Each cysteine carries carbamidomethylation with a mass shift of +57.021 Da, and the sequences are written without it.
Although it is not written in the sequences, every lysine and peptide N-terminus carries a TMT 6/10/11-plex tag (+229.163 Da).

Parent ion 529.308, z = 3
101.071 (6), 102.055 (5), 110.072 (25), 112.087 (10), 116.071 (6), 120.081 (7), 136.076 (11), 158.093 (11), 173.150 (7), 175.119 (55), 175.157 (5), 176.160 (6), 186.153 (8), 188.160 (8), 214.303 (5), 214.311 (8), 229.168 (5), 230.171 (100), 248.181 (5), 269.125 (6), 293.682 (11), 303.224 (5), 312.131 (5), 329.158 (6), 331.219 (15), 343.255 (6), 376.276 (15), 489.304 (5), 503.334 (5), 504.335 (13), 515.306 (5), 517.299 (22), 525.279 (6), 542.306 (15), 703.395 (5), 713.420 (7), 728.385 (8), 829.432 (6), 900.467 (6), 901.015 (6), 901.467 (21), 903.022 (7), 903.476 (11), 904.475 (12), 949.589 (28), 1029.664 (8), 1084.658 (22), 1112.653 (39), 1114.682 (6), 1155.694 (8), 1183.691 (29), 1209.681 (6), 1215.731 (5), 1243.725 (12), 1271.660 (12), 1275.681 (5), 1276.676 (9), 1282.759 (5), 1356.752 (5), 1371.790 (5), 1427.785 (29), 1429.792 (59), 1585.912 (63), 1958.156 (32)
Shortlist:
#1 FKTNYAVER [0.99]
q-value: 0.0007
Species: Homo sapiens
Stretches of unproven order: K2-N4
Fragment annotation: imm(E) = 102.055, imm(R-NH3) = 112.087, imm(F) = 120.081, imm(Y) = 136.076, y1-NH3+ = 158.093, y1+ = 175.119, whole tag = 230.171, b4+ = 949.589, a5+ = 1084.658, b5+ = 1112.653, a6+ = 1155.694, b6+ = 1183.691, y8+ = 1209.681, b7+ = 1282.759, precursor+ = 1585.912

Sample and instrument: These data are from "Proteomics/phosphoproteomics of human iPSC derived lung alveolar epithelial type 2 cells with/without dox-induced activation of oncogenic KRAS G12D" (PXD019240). Organism: Homo sapiens. Sample details: strain: iPSC line with NKX2-1 GFP and SFTPC tdTomato reporters; material: iPSC-derived alveolar epithelial type 2 cells; genotype: doxycycline-inducible KRAS G12D in AAVS1; extract: whole proteome; tmt mix: doxycycline vs vehicle. Proteins were digested with trypsin. Measured on Q Exactive HF-X. Processing: isotope clusters collapsed and converted to charge 1; other peaks left as measured.